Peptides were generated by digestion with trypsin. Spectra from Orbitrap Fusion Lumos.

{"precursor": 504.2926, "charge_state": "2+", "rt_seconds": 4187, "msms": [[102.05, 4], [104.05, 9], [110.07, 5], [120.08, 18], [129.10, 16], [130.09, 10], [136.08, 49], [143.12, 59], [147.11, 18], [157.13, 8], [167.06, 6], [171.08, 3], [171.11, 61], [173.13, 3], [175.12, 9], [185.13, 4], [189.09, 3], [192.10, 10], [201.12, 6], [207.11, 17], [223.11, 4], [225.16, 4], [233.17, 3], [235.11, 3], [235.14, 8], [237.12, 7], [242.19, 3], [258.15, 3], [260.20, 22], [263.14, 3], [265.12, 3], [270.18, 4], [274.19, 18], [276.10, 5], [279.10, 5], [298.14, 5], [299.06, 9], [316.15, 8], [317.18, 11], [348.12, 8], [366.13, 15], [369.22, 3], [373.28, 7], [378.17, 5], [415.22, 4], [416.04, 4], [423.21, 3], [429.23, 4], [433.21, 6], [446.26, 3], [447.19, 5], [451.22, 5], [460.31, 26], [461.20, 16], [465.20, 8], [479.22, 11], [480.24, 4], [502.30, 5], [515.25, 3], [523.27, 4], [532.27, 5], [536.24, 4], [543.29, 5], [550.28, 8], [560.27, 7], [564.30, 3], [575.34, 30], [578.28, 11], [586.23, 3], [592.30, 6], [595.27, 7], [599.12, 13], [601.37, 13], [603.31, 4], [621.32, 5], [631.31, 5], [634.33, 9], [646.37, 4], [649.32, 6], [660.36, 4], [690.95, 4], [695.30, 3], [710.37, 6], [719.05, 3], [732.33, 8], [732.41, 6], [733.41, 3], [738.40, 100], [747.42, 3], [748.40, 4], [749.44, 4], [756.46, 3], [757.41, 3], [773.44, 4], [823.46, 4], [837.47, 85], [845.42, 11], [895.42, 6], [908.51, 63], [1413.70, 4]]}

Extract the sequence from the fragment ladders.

For the precursor at m/z 504.2926 in charge state 2+, the neutral mass is 1006.571 Da.

From the C-terminus, the y series, with water plus one proton (19.018) as its origin:
y1 147.11: +128.09 = K
y2 260.20: +113.09 = L/I
y3 373.28: +113.08 = L/I
y4 460.31: +87.03 = S
y5 575.34: +115.03 = D
y6 738.40: +163.06 = Y
y7 837.47: +99.07 = V
y8 908.51: +71.04 = A
From the last y ion to the whole peptide (MH+): 99.07 = V

b-ion series, N-terminus onward, starting at 1.007 (a proton):
b2 171.11: +170.10 = a gap that may be A + V, or G + L/I (this step gives no order)
b3 270.18: +99.07 = V

The matching sequence is VAVYDSLIK, which has a calculated mass of 1006.570 Da. These steps cannot tell L from I.

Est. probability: 99%
Peak labels: 147.11 is y1, 260.20 is y2, 373.28 is y3, 460.31 is y4, 575.34 is y5, 738.40 is y6, 837.47 is y7, 908.51 is y8, 171.11 is b2, 270.18 is b3, 129.10 is y1-H2O, 130.09 is y1-NH3, 143.12 is a2, 242.19 is a3, 173.13 is int SL-CO, 201.12 is int SL, 235.14 is int VY-CO, 263.14 is int VY, 279.10 is int YD, 298.14 is int DSL-H2O, 316.15 is int DSL, 348.12 is int YDS-H2O, 366.13 is int YDS, 378.17 is int VYD, 429.23 is int DSLI, 465.20 is int VYDS, 479.22 is int YDSL, 136.08 is imm. Y